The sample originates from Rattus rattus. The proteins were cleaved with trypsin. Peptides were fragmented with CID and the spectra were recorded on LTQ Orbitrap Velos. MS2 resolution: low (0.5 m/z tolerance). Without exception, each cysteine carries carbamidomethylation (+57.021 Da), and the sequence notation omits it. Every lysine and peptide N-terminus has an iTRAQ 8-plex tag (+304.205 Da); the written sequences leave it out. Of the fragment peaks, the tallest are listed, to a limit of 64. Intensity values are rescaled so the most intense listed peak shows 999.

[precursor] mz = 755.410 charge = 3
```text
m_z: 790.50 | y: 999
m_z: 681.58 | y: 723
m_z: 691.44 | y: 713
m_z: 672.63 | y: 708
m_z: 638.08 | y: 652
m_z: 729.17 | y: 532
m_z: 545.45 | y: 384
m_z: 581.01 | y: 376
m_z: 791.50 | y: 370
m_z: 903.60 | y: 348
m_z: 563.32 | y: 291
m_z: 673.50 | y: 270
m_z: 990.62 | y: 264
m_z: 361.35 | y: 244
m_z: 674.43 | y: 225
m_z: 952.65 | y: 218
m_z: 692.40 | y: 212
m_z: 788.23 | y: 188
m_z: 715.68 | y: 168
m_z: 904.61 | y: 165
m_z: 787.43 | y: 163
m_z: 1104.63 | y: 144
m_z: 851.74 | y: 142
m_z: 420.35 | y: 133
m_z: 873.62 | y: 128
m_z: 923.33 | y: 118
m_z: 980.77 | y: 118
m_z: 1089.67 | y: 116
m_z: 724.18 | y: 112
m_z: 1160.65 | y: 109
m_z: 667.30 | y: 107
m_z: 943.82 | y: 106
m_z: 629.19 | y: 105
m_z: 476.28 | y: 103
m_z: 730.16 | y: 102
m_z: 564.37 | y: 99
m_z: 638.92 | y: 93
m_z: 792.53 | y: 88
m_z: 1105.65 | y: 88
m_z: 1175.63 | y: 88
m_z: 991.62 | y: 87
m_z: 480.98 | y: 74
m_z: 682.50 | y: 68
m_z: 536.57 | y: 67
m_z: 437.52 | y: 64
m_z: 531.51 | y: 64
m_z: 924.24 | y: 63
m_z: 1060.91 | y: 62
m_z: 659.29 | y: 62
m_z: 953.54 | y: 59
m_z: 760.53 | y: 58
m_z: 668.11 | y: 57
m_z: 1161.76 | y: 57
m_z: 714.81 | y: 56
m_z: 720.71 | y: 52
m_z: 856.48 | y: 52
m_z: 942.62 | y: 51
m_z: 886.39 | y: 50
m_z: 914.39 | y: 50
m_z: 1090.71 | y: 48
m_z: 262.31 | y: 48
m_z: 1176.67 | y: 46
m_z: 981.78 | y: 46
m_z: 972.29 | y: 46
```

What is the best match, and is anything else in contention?
DRLALSEANSLVQSDVSR - 0.99

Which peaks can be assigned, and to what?
262.31: y2
361.35: y3
476.28: y4
563.32: y5
691.44: y6
790.50: y7
903.60: y8
990.62: y9
1104.63: y10
1175.63: y11
923.33: y17++
420.35: b1
760.53: b4
873.62: b5
437.52: b5++
480.98: b6++
1089.67: b7
545.45: b7++
1160.65: b8
581.01: b8++
638.08: b9++
681.58: b10++
787.43: b12++
851.74: b13++
952.65: b15++
942.62: b6-H2O
672.63: b10-H2O++
729.17: b11-H2O++
943.82: b15-H2O++
564.37: y5 M+1
692.40: y6 M+1
791.50: y7 M+1
904.61: y8 M+1
991.62: y9 M+1
1090.71: b7 M+1
1105.65: y10 M+1
1161.76: b8 M+1
1176.67: y11 M+1

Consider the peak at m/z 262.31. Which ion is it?
Identity of m/z 262.31: y2 - the last 2 residues (SR), charge 1+.

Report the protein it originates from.
Uncharacterized protein RGD1309188_predicted (Timm29, A6JNT6, Rattus norvegicus), residues 250 to 267.

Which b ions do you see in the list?
b1, b4, b5, b6, b7, b8, b9, b10, b12, b13 and b15.

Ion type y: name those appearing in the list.
y2, y3, y4, y5, y6, y7, y8, y9, y10, y11 and y17.